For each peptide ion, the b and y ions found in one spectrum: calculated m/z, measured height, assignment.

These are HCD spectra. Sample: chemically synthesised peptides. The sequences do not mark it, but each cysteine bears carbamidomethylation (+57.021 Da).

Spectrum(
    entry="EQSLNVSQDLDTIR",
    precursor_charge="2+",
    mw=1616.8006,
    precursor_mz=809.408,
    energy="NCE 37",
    msms=[
    (175.1190, 0.26, "y1"),
    (258.1085, 0.18, "b2"),
    (288.2030, 0.08, "y2"),
    (345.1405, 0.11, "b3"),
    (389.2507, 0.53, "y3"),
    (504.2776, 0.12, "y4"),
    (572.2675, 0.02, "b5"),
    (617.3617, 0.47, "y5"),
    (732.3887, 0.18, "y6"),
    (860.4472, 0.15, "y7"),
    (947.4792, 1.00, "y8"),
    (1046.5476, 0.33, "y9"),
    (1160.5906, 0.45, "y10"),
    (1273.6747, 0.12, "y11"),
    (1360.7067, 0.25, "y12")
]
)

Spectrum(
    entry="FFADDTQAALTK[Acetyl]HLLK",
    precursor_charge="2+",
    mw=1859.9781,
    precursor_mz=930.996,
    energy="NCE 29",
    msms=[
    (147.1128, 0.17, "y1"),
    (260.1969, 0.15, "y2"),
    (295.1441, 0.80, "b2"),
    (366.1812, 0.17, "b3"),
    (373.2809, 0.12, "y3"),
    (510.3398, 0.52, "y4"),
    (680.4454, 0.16, "y5"),
    (748.4094, 0.09, "y13++"),
    (781.4930, 0.62, "y6"),
    (783.9279, 0.13, "y14++"),
    (857.9436, 0.14, "b15++"),
    (894.5771, 0.46, "y7"),
    (896.3785, 0.14, "b8"),
    (965.6143, 1.00, "y8"),
    (967.4156, 0.10, "b9"),
    (1036.6514, 0.76, "y9"),
    (1164.7100, 0.38, "y10"),
    (1265.7576, 0.18, "y11"),
    (1380.7845, 0.11, "y12"),
    (1495.8115, 0.16, "y13"),
    (1566.8486, 0.34, "y14")
]
)

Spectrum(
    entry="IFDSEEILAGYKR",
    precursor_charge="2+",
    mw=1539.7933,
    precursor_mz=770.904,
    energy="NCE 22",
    msms=[
    (175.1190, 0.34, "y1"),
    (261.1598, 0.32, "b2"),
    (303.2139, 0.13, "y2"),
    (376.1867, 0.26, "b3"),
    (463.2187, 0.06, "b4"),
    (466.2773, 0.14, "y3"),
    (523.2987, 0.84, "y4"),
    (583.3142, 0.78, "y10++"),
    (592.2613, 0.24, "b5"),
    (594.3358, 0.79, "y5"),
    (640.8277, 1.00, "y11++"),
    (707.4199, 0.91, "y6"),
    (714.3619, 0.75, "y12++"),
    (721.3039, 0.47, "b6"),
    (820.5040, 0.57, "y7"),
    (834.3880, 0.48, "b7"),
    (947.4720, 0.20, "b8"),
    (949.5466, 0.62, "y8"),
    (1018.5092, 0.15, "b9"),
    (1075.5306, 0.06, "b10"),
    (1078.5891, 0.20, "y9"),
    (1165.6212, 0.21, "y10"),
    (1238.5940, 0.05, "b11"),
    (1280.6481, 0.72, "y11")
]
)